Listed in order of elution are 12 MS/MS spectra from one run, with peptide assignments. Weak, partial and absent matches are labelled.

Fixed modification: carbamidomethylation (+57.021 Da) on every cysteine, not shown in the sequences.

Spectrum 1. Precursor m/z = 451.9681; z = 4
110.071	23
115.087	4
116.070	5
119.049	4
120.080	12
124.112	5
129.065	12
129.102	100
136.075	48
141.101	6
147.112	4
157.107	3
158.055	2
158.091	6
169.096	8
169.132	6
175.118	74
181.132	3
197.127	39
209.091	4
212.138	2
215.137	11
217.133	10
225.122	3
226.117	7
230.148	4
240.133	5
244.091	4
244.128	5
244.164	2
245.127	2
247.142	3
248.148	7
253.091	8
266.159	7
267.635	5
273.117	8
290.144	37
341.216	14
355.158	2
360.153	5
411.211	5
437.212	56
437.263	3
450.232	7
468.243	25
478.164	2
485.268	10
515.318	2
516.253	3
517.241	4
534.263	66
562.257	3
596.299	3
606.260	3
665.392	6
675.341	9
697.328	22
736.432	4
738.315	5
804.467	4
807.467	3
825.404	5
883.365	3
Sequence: EIKDQNDHKYPFDR (fairly confident)
Explained intensity: 60%
Fragment ions: 110.071: Imm-H, 120.080: Imm-F, 136.075: Imm-Y, 157.107: y1-H2O, 158.091: y1-NH3, 175.118: y1, 215.137: a2, 217.133: internal PF-CO, 225.122: b2-H2O, 244.091: internal DQ, 244.128: internal KD, 245.127: internal PF, 253.091: internal DH, 266.159: internal HK, 267.635: y4++, 273.117: y2-NH3, 290.144: y2, 360.153: internal PFD, 437.212: y3, 468.243: b4-H2O, 485.268: internal IKDQ, 516.253: y4-H2O, 517.241: y4-NH3, 534.263: y4, 596.299: b5-H2O, 697.328: y5

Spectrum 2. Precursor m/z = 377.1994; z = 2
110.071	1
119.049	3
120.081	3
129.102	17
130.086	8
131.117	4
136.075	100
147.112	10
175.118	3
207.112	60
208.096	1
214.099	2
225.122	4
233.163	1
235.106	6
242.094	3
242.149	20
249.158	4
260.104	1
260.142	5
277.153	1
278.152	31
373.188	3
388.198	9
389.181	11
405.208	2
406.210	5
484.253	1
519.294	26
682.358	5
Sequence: AYIQMK (leaning); else AYLQMK (doubtful)
Fragment ions (first sequence): 129.102: y1-H2O, 130.086: y1-NH3, 136.075: Imm-Y, 147.112: y1, 207.112: a2, 235.106: b2, 242.149: internal IQ, 249.158: internal YI-CO, 260.104: internal QM, 260.142: y2-H2O, 277.153: internal YI, 278.152: y2, 373.188: internal IQM, 388.198: y3-H2O, 389.181: y3-NH3, 405.208: internal YIQ, 406.210: y3, 519.294: y4, 682.358: y5

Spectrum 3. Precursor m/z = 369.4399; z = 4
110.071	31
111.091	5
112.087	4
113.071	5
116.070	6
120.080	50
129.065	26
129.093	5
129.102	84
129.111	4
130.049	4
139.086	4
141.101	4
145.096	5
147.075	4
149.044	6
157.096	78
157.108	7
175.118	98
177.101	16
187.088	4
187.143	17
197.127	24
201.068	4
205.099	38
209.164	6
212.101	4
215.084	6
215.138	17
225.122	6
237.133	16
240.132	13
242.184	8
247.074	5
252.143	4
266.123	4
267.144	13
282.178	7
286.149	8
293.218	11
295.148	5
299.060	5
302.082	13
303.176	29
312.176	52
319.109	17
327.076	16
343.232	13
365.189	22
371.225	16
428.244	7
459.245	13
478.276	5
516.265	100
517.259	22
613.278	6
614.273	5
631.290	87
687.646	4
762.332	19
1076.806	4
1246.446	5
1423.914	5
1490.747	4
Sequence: LKELGATMDGFHR (confident)
Explained intensity: 48%
Fragment ions: 110.071: Imm-H, 112.087: Imm-R-NH3, 120.080: Imm-F, 129.065: internal GA, 157.108: y1-H2O, 175.118: y1, 242.184: b2, 247.074: internal MD, 295.148: y2-NH3, 312.176: y2, 343.232: a3, 371.225: b3, 459.245: y3, 516.265: y4, 613.278: y5-H2O, 631.290: y5, 762.332: y6

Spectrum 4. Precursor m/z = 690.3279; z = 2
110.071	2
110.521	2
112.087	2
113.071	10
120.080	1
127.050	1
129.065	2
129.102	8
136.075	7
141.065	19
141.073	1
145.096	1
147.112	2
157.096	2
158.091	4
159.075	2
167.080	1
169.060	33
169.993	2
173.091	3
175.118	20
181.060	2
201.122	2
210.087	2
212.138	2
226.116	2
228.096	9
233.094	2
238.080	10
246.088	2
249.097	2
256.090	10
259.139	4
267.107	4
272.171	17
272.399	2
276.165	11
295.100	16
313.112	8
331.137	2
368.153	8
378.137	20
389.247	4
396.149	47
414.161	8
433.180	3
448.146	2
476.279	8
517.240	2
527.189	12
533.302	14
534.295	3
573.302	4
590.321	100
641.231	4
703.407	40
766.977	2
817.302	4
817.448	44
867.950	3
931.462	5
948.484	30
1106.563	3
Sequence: (+42.01)-SGSGTMNLGGSLTR (confident)
Explained intensity: 59%
Fragment ions: 112.087: Imm-R-NH3, 158.091: y1-NH3, 159.075: a2, 169.060: b2-H2O, 175.118: y1, 201.122: internal SL, 233.094: internal TM, 246.088: internal MN, 256.090: b3-H2O, 259.139: y2-NH3, 276.165: y2, 313.112: b4-H2O, 389.247: y3, 414.161: b5-H2O, 476.279: y4, 533.302: y5, 573.302: y6-NH3, 590.321: y6, 703.407: y7, 817.448: y8, 931.462: y9-NH3, 948.484: y9, 1106.563: y11

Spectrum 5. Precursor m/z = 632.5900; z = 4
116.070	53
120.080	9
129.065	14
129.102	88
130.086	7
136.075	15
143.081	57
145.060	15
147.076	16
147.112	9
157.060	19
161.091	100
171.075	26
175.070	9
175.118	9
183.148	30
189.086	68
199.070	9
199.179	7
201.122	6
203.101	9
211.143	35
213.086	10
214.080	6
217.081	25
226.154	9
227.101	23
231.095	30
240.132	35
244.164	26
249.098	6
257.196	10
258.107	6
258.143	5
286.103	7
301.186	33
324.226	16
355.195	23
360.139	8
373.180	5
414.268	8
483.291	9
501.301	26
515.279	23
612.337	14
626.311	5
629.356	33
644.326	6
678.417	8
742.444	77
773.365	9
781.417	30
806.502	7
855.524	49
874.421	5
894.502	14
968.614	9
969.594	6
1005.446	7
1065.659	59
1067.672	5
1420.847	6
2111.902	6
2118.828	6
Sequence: TSSSETEEKKPEKPLILQSLGPK as its M+1 isotope (fairly confident)
Explained intensity: 76%
Fragment ions: 129.102: y1-H2O, 130.086: y1-NH3, 147.076: internal SS-CO, 147.112: y1, 157.060: internal SS-H2O, 161.091: a2, 171.075: b2-H2O, 175.070: internal SS, 183.148: internal PL-CO, 189.086: b2, 199.070: internal SE-H2O, 201.122: internal SL, 203.101: internal ET-CO, 211.143: internal PL, 213.086: internal ET-H2O, 217.081: internal SE, 226.154: y2-H2O, 227.101: internal PE, 231.095: internal ET, 240.132: internal EK-H2O, 244.164: y2, 257.196: internal KK, 258.107: b3-H2O, 258.143: internal EK, 301.186: y3, 324.226: internal PLI, 355.195: internal KPE, 360.139: internal ETE, 414.268: y4, 483.291: y5-H2O, 501.301: y5, 515.279: internal EEKK, 612.337: y6-NH3, 629.356: y6, 678.417: internal PEKPLI, 742.444: y7, 855.524: y8, 968.614: y9, 1065.659: y10

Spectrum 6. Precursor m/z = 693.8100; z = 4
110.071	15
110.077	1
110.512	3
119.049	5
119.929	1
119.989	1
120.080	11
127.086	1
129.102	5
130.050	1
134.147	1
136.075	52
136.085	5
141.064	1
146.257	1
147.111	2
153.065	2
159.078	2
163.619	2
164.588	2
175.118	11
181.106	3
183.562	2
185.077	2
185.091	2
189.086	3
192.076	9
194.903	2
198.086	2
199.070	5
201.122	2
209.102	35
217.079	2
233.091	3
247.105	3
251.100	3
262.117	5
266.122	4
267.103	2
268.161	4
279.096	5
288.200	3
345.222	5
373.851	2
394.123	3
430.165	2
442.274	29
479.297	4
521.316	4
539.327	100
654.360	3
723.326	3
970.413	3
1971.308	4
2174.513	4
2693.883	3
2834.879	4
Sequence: AHGGPNFMMHSGISQASEYDDPPGLR as its M+1 isotope (fairly confident)
Explained intensity: 75%
Fragment ions: 110.071: Imm-H, 120.080: Imm-F, 136.075: Imm-Y, 175.118: y1, 181.106: a2, 189.086: internal SE-CO, 199.070: internal SE-H2O, 201.122: internal IS, 209.102: b2, 217.079: internal SE, 251.100: internal YD-CO, 262.117: internal NF, 266.122: b3, 279.096: internal YD, 288.200: y2, 345.222: y3, 394.123: internal YDD, 442.274: y4, 539.327: y5, 654.360: y6

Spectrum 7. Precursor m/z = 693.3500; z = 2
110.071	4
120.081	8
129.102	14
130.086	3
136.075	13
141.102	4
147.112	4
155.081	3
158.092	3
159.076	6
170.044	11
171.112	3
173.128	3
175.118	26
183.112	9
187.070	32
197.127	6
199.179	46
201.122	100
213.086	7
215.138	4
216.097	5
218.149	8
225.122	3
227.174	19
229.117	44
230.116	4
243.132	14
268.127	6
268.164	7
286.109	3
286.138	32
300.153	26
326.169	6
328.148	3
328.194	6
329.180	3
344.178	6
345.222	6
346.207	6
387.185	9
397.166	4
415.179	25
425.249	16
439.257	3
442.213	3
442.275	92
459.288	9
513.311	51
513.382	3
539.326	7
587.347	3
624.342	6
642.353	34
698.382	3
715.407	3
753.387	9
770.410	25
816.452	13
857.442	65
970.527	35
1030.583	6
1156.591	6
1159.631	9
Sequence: DLGELSQEAPGLR as its M+1 isotope (fairly confident)
Explained intensity: 74%
Fragment ions: 155.081: internal PG, 158.092: y1-NH3, 159.076: internal GE-CO, 171.112: internal LG, 175.118: y1, 187.070: internal GE, 201.122: a2, 215.138: internal EL-CO, 216.097: internal SQ, 225.122: internal EL-H2O, 229.117: b2, 243.132: internal EL, 268.127: b3-H2O, 268.164: internal PGL, 286.138: b3, 300.153: internal LGE, 328.194: y3-NH3, 329.180: internal LSQ, 345.222: y3, 387.185: a4, 397.166: b4-H2O, 415.179: b4, 425.249: y4-NH3, 442.275: y4, 513.311: y5, 624.342: y6-H2O, 642.353: y6, 753.387: y7-NH3, 770.410: y7, 857.442: y8, 970.527: y9, 1156.591: y11

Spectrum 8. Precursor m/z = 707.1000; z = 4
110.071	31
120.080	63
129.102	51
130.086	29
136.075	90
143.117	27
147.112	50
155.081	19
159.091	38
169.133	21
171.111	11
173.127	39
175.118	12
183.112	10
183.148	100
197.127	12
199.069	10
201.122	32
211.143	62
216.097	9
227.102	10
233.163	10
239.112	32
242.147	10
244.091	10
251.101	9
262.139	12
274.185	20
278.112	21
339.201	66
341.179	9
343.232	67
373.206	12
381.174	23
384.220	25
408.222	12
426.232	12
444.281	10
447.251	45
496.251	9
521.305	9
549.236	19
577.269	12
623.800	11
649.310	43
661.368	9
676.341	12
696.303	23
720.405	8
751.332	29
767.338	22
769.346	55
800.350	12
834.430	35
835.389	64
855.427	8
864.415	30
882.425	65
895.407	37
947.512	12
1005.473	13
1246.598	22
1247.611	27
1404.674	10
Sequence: THSGLTDGIPLQ(+0.98)SISAPGSGIWSDGKDK (fairly confident)
Explained intensity: 39%
Fragment ions: 110.071: Imm-H, 129.102: y1-H2O, 130.086: y1-NH3, 147.112: y1, 159.091: Imm-W, 239.112: b2, 262.139: y2, 373.206: y3-NH3, 447.251: y4, 496.251: b5, 623.800: y12++, 649.310: y6, 751.332: b8-H2O, 769.346: b8, 835.389: y7, 855.427: b26+++, 864.415: b9-H2O, 882.425: b9, 1246.598: y12, 1247.611: y12 isotope, 1404.674: y14

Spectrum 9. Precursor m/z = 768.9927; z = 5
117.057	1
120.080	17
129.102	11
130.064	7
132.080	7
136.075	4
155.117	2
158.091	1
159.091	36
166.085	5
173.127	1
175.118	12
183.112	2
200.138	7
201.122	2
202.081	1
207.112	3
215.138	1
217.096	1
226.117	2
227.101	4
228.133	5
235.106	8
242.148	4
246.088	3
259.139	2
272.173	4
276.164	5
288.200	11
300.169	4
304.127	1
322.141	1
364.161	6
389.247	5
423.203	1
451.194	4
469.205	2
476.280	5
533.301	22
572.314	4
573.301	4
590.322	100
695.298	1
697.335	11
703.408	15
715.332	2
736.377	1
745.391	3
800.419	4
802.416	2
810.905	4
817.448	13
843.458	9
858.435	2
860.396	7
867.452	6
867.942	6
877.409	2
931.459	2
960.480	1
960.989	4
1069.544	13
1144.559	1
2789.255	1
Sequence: SSGRTAHYKLTSTVMLWLQTNKSGSGTMNLGGSLTR (fairly confident)
Explained intensity: 70%
Fragment ions: 136.075: Imm-Y, 158.091: y1-NH3, 159.091: Imm-W, 173.127: internal TV-CO, 175.118: y1, 183.112: internal TV-H2O, 200.138: internal NL-CO, 201.122: internal TV, 202.081: internal GSG, 215.138: internal LT, 228.133: internal NL, 242.148: internal LQ, 246.088: internal MN, 259.139: y2-NH3, 272.173: internal LW-CO, 276.164: y2, 300.169: internal LW, 389.247: y3, 476.280: y4, 533.301: y5, 572.314: y6-H2O, 573.301: y6-NH3, 590.322: y6, 697.335: b7, 703.408: y7, 736.377: b14-H2O++, 745.391: b14++, 800.419: y8-NH3, 810.905: b15++, 817.448: y8, 858.435: b16-H2O++, 860.396: b8, 867.452: b16++, 931.459: b26+++, 960.480: b17++, 960.989: parent++++

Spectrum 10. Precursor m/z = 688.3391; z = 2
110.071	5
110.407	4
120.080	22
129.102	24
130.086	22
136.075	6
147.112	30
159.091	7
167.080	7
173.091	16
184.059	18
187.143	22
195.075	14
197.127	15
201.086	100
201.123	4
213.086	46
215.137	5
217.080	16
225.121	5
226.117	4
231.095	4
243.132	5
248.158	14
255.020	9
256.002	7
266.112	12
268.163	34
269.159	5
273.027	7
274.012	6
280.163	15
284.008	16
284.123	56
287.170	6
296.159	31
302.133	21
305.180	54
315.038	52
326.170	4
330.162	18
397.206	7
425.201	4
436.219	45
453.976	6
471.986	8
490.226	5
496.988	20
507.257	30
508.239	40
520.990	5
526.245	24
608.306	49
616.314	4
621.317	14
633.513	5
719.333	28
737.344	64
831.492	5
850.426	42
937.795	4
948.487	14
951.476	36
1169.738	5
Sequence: (-17.03)-QLAETLETAMGTK (confident)
Explained intensity: 73%
Fragment ions: 129.102: y1-H2O, 130.086: y1-NH3, 147.112: y1, 173.091: internal TA, 187.143: internal TL-CO, 197.127: a2, 201.086: internal AE, 213.086: internal ET-H2O, 215.137: internal TL, 225.121: b2, 231.095: internal ET, 243.132: internal LE, 248.158: y2, 268.163: a3, 284.123: internal AET-H2O, 287.170: y3-H2O, 296.159: b3, 302.133: internal AET, 305.180: y3, 397.206: a4, 425.201: b4, 436.219: y4, 490.226: y5-NH3, 507.257: y5, 508.239: b5-H2O, 526.245: b5, 608.306: y6, 621.317: b6-H2O, 719.333: y7-H2O, 737.344: y7, 850.426: y8, 951.476: y9

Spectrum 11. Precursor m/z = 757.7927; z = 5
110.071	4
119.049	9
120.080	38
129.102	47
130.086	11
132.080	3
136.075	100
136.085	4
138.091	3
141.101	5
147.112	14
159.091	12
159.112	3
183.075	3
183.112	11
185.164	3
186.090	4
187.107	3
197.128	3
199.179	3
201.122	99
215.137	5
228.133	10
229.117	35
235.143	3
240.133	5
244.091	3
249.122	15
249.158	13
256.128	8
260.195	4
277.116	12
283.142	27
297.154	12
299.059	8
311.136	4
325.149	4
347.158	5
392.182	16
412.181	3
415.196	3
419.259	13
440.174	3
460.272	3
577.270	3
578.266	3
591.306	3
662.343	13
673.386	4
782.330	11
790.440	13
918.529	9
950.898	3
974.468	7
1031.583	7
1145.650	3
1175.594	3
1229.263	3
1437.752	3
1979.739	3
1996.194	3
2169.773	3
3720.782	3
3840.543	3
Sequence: DLYFEGGVSSVYLWDLDHGFAGVILIKKAGDGSKK (fairly confident)
Explained intensity: 74%
Fragment ions: 110.071: Imm-H, 120.080: Imm-F, 129.102: y1-H2O, 130.086: y1-NH3, 136.075: Imm-Y, 147.112: y1, 159.091: Imm-W, 159.112: internal VS-CO, 187.107: internal VS, 201.122: a2, 228.133: internal AGV, 229.117: b2, 244.091: internal EGG, 249.122: internal FE-CO, 277.116: internal FE, 283.142: internal YF-CO, 311.136: internal YF, 392.182: b3, 415.196: internal LWD, 419.259: y4, 591.306: y6, 662.343: y7, 782.330: b7, 790.440: y8, 918.529: y9

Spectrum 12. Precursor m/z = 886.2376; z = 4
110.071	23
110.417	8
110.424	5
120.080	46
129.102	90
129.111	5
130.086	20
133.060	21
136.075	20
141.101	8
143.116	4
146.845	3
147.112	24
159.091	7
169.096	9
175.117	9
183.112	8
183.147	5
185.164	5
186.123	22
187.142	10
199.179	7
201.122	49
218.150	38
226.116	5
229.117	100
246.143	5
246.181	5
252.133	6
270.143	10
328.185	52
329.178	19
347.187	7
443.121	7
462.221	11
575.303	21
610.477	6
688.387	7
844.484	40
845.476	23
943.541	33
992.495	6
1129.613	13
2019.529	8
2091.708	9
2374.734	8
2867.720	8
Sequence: VEVIGKGHRGTVAYVGATLFATGKWVGVILDEAK (fairly confident)
Explained intensity: 75%
Fragment ions: 110.071: Imm-H, 120.080: Imm-F, 129.102: y1-H2O, 130.086: y1-NH3, 136.075: Imm-Y, 147.112: y1, 159.091: Imm-W, 186.123: internal GK, 201.122: a2, 218.150: y2, 229.117: b2, 328.185: b3, 329.178: y3-H2O, 347.187: y3, 462.221: y4, 575.303: y5, 688.387: y6, 844.484: y8, 943.541: y9, 1129.613: y10

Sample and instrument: Species sampled: Homo sapiens. Protein digestion was performed with trypsin. Note that fragmentation was by HCD.